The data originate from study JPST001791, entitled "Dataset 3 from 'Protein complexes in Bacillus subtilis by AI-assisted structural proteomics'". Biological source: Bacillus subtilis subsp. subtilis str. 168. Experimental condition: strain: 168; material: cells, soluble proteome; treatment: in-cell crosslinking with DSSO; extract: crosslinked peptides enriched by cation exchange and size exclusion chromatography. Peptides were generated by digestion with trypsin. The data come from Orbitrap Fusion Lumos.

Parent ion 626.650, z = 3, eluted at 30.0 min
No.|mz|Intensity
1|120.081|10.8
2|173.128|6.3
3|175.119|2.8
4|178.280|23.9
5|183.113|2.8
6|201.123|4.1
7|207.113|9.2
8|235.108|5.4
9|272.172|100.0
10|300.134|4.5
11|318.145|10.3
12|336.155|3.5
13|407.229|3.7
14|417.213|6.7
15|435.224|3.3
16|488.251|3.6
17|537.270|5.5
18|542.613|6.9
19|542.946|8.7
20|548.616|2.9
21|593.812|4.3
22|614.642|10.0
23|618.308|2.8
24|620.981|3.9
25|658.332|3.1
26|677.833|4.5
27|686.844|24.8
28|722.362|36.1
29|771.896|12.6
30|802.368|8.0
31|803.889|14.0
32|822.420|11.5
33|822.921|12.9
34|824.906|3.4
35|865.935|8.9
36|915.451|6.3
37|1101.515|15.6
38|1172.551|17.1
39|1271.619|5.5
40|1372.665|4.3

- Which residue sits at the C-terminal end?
  Arginine (R).

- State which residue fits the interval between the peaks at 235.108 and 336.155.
  The observed gap, 101.047, agrees with the residue mass of threonine (T), 101.048.

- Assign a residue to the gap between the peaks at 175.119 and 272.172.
  The interval measures 97.053 and matches proline (P), residue mass 97.053.

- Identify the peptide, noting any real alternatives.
  FSTVAGELGSADTVRDPR, 99%

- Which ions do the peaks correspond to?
  175.12	y1
272.17	y2
537.27	y10 2+
593.81	y11 2+
658.33	y12 2+
686.84	y13 2+
722.36	y14 2+
771.90	y15 2+
822.42	y16 2+
548.62	y16 3+
865.94	y17 2+
235.11	b2
336.16	b3
435.22	b4
803.89	b16 2+
677.83	y13-H2O 2+
318.15	b3-H2O
417.21	b4-H2O
488.25	b5-H2O
207.11	a2
407.23	a4
173.13	internal TV-CO
183.11	internal TV-H2O
201.12	internal TV
120.08	immonium F
822.92	y16 2+ 13C